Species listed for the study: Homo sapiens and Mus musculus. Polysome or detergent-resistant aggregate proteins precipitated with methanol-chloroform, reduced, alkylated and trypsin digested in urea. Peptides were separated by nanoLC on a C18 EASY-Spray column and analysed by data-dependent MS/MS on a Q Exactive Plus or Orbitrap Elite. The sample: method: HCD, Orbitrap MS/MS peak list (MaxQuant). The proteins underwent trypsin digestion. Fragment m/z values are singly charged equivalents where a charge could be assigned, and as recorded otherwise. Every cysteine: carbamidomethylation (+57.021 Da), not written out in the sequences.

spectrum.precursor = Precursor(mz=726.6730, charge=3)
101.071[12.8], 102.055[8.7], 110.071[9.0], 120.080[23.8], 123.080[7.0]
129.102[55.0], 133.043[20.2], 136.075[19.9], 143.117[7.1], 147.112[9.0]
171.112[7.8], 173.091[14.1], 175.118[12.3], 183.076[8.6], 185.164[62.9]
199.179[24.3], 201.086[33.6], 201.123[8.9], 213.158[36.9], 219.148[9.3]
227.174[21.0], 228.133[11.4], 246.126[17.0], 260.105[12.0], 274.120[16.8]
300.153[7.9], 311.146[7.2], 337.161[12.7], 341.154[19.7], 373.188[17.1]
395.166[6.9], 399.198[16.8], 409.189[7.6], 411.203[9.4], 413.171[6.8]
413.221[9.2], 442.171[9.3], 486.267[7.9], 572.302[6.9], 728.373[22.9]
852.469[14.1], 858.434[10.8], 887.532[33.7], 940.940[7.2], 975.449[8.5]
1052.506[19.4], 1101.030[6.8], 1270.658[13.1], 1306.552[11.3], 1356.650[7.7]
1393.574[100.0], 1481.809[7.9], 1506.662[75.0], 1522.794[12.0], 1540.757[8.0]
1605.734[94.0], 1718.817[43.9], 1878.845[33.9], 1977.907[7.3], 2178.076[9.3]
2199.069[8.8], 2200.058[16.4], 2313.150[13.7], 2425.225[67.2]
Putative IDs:
1. EAVCIVLSDDTCSDEK(+68.03)IR, tentative
Measured neutral mass: 2176.997 Da
Assigned peaks: 102.055 is a1; 133.043 is immonium C(cam); 173.091 is a2; 175.118 is y1; 183.076 is b2-H2O; 201.086 is b2; 300.153 is b3; 373.188 is VCI internal; 442.171 is b4-H2O; 975.449 is y7; 1306.552 is y10; 1393.574 is y11; 1506.662 is y12; 1605.734 is y13; 1718.817 is y14; 1878.845 is y15; 1977.907 is y16